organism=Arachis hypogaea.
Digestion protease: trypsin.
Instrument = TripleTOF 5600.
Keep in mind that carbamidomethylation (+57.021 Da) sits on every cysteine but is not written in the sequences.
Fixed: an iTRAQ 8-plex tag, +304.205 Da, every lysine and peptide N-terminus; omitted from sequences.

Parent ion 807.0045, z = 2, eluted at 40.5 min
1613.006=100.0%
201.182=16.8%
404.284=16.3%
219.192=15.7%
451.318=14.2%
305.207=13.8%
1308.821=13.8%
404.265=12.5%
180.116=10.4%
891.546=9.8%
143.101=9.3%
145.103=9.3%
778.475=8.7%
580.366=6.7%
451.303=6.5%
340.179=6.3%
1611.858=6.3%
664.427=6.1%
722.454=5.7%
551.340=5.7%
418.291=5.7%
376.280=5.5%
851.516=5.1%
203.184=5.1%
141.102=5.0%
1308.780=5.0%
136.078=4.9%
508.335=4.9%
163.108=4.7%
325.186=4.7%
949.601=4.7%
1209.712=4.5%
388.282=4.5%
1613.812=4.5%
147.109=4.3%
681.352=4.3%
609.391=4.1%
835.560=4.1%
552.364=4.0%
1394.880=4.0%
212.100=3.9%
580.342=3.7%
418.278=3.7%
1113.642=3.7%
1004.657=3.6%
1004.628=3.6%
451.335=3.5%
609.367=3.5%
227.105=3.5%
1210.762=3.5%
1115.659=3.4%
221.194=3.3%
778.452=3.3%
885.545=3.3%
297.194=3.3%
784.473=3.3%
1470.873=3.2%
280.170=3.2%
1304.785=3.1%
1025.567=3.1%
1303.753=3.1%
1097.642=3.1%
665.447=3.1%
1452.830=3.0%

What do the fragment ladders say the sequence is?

Taking the precursor at m/z 807.0045 with its charge of 2+, we get a neutral mass of 1611.994 Da.

y series (read from the C-terminus; start 19.018, water plus a proton):
y1 451.318: +432.300 = K(+304.21)
y2 508.335: +57.017 = G
y3 609.391: +101.056 = T
y5 835.560: +226.169 = perhaps L/I + L/I
y6 949.601: +114.041 = N
Taking the last y ion from MH+ leaves 663.40 = a gap, not read here

b ions, from the N-terminus, starting at a proton (1.007):
b1 404.284: +403.277 = V with the terminal +304.21
b2 551.340: +147.056 = F
b3 664.427: +113.087 = L/I
b4 778.475: +114.048 = N
b5 891.546: +113.071 = L/I

Across the two ladders, b 891.546 to the complement of y 609.391: 113.07 = L/I

The peptide comes out as VFLNIITGK, calculated mass 1612.017 Da. Caveat: nothing in these steps tells L from I.

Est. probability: 99%
Fragment matches:
| m/z | ion |
|---|---|
| 451.32 | y1 |
| 508.34 | y2 |
| 609.39 | y3 |
| 835.56 | y5 |
| 418.28 | y5(2+) |
| 949.60 | y6 |
| 404.28 | b1 |
| 551.34 | b2 |
| 664.43 | b3 |
| 778.48 | b4 |
| 891.55 | b5 |
| 1004.66 | b6 |
| 376.28 | a1 |